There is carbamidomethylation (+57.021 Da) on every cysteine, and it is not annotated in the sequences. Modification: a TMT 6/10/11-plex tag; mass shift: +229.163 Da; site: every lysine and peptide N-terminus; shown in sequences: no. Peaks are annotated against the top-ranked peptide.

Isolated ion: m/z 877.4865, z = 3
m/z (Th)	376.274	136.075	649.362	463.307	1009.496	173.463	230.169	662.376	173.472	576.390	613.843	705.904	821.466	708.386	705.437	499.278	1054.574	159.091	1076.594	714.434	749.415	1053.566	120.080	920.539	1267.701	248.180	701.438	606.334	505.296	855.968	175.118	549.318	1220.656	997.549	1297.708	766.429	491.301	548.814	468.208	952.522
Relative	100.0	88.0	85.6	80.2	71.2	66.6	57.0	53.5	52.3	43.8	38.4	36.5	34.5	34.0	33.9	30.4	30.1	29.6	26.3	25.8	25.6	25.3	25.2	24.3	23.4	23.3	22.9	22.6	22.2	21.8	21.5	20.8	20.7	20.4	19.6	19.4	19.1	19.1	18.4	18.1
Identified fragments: 376.274: y1; 136.075: Y immonium; 649.362: b7^2; 230.169: cleaved tag; 613.843: b6^2; 705.904: b8^2; 821.466: y4; 708.386: y3; 159.091: W immonium; 120.080: F immonium; 920.539: y5; 855.968: b10^2; 549.318: b5^2; 1220.656: y7; 1297.708: b7
Best match: KAEYFEAIWNVINW[Dioxidation]K, probability 0.90
Molecular formula: C117[13C]12H191N24[15N]3O31 | Calculated monoisotopic mass: 2629.4513 Da | Precursor error: -5.2 ppm | Intensity explained: 44% | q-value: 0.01 | Protein match: Superoxide dismutase (CTHT_0019550, G0S339) | Taxon: Chaetomium thermophilum | Order taken from the database: K1-F5, W9-N10, N13-W14

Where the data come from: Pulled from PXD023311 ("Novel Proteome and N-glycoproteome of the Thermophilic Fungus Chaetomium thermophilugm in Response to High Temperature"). Source organism: Thermochaetoides thermophila. Experimental condition: strain: CGMCC 3.17990; material: mycelium; medium: CCM medium; time: 3 days growth; temperature: 30, 50 and 55 °C mixed in one TMT set; fraction: 14. The digesting enzyme was trypsin. The instrument was Q Exactive Plus, and the fragmentation method was HCD.